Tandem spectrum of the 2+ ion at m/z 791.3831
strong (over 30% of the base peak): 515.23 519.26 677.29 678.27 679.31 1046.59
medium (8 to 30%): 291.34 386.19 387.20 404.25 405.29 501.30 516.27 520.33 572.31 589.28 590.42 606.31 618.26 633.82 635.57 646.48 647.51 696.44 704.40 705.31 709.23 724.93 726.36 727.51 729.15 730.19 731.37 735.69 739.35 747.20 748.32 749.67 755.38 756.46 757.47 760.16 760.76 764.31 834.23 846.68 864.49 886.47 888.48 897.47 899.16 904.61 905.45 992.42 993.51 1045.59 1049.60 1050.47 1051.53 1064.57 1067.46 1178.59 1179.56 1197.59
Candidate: [Acetyl]-MVIEYLNSADTQR
Chance of being right: 0.99
Monoisotopic mass: 1580.7505 Da
Intensity explained: 40%
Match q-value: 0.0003
From protein: CCR4-NOT transcription complex subunit 11 (TCDM_10708, V5BBD7)
Taxon: Trypanosoma cruzi
Stretches of unproven order: M1-I3, L6-N7, T11-R13
Peak assignments: b3+ (386.19), y3+ (404.25), b4+ (515.23), b4+ 13C (516.27), y4+ (519.26), y5-H2O+ (572.31), y6+ (677.29), b5+ (678.27), b5+ 13C (679.31), y8-H2O+ (886.47), b8+ (992.42), b9-H2O+ (1045.59), y9+ (1067.46), b10+ (1178.59), y10-NH3+ (1179.56)

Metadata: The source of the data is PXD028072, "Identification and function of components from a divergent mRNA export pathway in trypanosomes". Species of origin: Trypanosoma cruzi Dm28c. Conditions of this sample: strain: Dm28c; genotype: wild type. Digestion of the proteins employed trypsin. These spectra were measured on LTQ Orbitrap XL ETD. Fragment masses are of low resolution, good to about 0.5 m/z.